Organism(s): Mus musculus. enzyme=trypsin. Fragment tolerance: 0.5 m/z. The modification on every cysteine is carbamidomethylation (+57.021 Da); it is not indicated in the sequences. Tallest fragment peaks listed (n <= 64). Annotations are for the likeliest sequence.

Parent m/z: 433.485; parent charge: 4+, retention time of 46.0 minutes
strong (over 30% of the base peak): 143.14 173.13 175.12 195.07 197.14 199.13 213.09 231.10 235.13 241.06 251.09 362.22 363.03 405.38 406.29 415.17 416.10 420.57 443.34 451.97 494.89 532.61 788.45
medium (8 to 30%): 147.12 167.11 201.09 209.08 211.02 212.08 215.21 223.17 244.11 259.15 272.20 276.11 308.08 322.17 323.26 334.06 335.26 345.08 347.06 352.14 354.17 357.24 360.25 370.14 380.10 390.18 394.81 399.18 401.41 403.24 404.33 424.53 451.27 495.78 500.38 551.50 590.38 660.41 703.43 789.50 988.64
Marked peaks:
y1: 147.12
a2: 231.10
b2-H2O: 241.06
b2 or y2-NH3: 259.15
y2: 276.11
a3: 360.25
b3-H2O: 370.14
y6 2+: 394.81
b7 2+: 416.10
y7 2+: 451.27
y8 2+: 494.89
y9 2+: 551.50
y5: 660.41
y6: 788.45
y6 isotope: 789.50
y8: 988.64
Suggested sequence: EEEELISLKDRIEK
Assignment confidence: secure
Explained intensity: 28%
Source protein: Troponin T, cardiac muscle (Tnnt2, P50752)
Order not fixed by the main ion series: E1-L5, D10-I12